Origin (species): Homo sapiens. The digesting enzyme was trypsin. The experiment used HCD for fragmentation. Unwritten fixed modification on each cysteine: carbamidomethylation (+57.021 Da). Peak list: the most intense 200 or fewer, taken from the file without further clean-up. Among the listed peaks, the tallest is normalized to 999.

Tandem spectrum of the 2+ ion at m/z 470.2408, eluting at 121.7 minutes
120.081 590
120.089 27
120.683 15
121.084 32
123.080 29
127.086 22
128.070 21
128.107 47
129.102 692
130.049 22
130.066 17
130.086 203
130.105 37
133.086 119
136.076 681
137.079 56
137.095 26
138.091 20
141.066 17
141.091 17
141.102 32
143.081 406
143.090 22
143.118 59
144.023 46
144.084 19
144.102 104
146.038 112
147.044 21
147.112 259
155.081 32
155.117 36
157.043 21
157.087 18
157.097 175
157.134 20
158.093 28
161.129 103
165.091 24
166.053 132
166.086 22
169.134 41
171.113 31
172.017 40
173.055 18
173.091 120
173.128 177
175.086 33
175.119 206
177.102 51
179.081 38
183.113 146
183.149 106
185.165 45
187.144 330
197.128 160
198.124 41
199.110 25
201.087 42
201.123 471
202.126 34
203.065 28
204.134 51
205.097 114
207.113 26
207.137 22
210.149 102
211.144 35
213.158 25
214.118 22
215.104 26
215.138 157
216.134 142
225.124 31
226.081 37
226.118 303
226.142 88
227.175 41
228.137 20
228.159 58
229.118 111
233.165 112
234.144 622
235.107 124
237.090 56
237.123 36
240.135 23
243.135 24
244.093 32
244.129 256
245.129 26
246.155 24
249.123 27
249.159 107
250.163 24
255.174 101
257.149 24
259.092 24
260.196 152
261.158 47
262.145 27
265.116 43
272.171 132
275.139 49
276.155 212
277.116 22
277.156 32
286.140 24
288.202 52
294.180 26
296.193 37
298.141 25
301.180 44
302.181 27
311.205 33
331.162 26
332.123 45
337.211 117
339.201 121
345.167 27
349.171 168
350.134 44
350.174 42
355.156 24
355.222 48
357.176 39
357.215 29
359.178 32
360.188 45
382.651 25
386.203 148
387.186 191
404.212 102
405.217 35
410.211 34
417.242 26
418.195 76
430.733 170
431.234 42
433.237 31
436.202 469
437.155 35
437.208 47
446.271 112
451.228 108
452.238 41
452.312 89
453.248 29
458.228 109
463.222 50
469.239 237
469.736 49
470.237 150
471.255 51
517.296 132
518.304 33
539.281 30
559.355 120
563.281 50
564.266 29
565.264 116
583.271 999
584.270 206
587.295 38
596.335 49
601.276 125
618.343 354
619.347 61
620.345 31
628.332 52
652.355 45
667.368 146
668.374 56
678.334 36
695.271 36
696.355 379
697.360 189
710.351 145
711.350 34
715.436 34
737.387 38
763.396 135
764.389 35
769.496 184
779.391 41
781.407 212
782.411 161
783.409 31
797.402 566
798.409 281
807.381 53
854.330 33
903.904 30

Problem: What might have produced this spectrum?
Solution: [+43.0058]-VTLFSDSK
Estimated confidence: confident, 99%

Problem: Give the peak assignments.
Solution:
mz,ion
120.081,immonium F
121.084,immonium F isotope
129.102,y1-H2O+
130.086,y1-NH3+
143.081,b1+
147.112,y1+
216.134,a2+
226.118,b2-H2O+
234.144,y2+
244.129,b2+
245.129,b2+ isotope
331.162,y3-H2O+
332.123,internal FSD-H2O
339.201,b3-H2O+
349.171,y3+
350.134,internal FSD
350.174,y3+ isotope
357.215,b3+
418.195,y4-H2O+
436.202,y4+
437.208,y4+ isotope
565.264,y5-H2O+
583.271,y5+
584.270,y5+ isotope
696.355,y6+
697.360,y6+ isotope
779.391,y7-H2O+
797.402,y7+
798.409,y7+ isotope

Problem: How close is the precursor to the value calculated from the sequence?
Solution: Theoretical m/z = 470.2427, thus error = -4.1 ppm.

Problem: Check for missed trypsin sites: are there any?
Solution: No, none.

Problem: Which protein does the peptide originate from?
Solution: Ribosome biogenesis protein BMS1 homolog (BMS1, Q14692), residues 392 to 399.